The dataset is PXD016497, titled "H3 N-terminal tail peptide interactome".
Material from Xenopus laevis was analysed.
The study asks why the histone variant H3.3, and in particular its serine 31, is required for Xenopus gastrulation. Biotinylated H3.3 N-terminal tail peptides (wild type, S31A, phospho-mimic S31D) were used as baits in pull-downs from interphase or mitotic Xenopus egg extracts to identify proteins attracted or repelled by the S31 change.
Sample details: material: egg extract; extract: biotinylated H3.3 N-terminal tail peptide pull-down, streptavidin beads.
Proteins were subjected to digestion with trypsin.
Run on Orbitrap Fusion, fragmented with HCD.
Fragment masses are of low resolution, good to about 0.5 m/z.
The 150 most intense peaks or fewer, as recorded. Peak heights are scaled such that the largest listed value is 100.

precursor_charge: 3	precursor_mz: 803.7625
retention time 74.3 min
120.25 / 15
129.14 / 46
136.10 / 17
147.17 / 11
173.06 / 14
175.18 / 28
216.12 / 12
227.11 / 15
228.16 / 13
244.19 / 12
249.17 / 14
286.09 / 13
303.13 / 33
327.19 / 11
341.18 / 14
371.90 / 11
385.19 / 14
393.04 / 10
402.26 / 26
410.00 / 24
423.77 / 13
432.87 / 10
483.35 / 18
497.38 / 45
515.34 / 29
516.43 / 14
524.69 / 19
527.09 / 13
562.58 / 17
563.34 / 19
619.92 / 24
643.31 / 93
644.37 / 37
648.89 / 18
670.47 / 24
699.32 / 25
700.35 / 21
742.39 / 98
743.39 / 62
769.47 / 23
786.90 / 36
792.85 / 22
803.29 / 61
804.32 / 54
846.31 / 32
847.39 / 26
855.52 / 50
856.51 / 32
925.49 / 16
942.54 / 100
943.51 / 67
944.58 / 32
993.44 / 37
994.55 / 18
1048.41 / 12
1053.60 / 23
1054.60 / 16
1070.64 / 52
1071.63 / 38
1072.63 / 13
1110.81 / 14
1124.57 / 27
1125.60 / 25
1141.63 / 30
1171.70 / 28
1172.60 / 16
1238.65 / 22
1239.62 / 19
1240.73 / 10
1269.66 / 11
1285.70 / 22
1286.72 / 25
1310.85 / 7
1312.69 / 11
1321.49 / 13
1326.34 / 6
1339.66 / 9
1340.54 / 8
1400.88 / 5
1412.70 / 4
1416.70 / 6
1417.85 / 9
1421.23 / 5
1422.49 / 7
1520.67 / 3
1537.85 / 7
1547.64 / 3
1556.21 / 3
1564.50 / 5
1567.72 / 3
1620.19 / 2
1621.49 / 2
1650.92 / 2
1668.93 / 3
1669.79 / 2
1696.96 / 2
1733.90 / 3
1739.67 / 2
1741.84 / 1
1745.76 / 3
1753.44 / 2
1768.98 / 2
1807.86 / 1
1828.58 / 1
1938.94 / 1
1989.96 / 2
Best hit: KADREVFFMNTQSIVQLVQR (secure)
PTMs: none
Calculated mass: 2408.2634 Da
Precursor mass error: +0.9 ppm
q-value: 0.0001
Organism: Xenopus laevis
Precursor neutral mass: 2408.266 Da
Order not shown by the fragments: K1-D3, E5-V6, V15-Q16
Ions assigned:
175.18 y1
286.09 y2-NH3
303.13 y2
371.90 y6(2+)
385.19 y3-NH3
402.26 y3
423.77 b7(2+)
497.38 b8(2+) or y4-H2O
515.34 y4
619.92 b10(2+)
643.31 y5 or y11(2+)
670.47 b11(2+)
699.32 b6
742.39 y6
846.31 b7
855.52 y7
856.51 y7 isotope
925.49 y8-NH3
942.54 y8
943.51 y8 isotope
993.44 b8
994.55 b8 isotope
1048.41 y17(2+)
1053.60 y9-NH3
1054.60 y9-NH3 isotope
1070.64 y9
1071.63 y9 isotope
1124.57 b9
1125.60 b9 isotope
1171.70 y10
1172.60 y10 isotope
1238.65 b10
1239.62 b10 isotope
1285.70 y11
1339.66 b11
1340.54 b11 isotope
1416.70 y12
1650.92 b14-NH3
1938.94 y16
1989.96 b17-H2O